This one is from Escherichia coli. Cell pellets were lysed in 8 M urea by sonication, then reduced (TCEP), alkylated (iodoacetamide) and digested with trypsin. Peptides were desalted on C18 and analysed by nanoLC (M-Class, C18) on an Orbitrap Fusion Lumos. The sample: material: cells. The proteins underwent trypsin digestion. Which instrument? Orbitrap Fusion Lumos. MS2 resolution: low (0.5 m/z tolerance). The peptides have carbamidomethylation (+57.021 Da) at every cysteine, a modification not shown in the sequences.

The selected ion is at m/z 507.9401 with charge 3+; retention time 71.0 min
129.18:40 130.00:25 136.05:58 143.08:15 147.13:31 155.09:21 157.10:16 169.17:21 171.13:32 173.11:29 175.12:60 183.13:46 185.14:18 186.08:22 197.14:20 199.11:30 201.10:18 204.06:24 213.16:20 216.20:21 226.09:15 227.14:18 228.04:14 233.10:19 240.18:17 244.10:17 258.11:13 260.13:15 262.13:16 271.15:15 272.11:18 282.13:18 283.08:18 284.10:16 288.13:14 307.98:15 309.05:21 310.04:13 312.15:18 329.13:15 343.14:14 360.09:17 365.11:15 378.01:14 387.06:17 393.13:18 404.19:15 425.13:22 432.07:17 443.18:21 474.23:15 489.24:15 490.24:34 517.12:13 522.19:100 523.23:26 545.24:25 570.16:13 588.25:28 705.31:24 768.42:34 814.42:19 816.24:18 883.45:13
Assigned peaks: y1 at 175.12, y2 at 262.13, y3 at 425.13, y3++ at 213.16, y4 at 522.19, y6 at 768.42, b2 at 199.11, b3 at 312.15, b8++ at 378.01, y1-H2O at 157.10, y2-H2O at 244.10, b9-H2O at 883.45, a2 at 171.13, imm Y at 136.05, y4 isotope at 523.23
First choice: TPIAEGGKFVPYSR (confident)
Modified residues: none
Molecular formula: C70H108N18O20
Calculated monoisotopic mass: 1520.7987 Da
Error: -0.2 ppm
Intensity explained: 33%
Organism: Escherichia coli
Measured neutral mass: 1520.798 Da
Order not shown by the fragments: T1-P2, A4-K8, F9-V10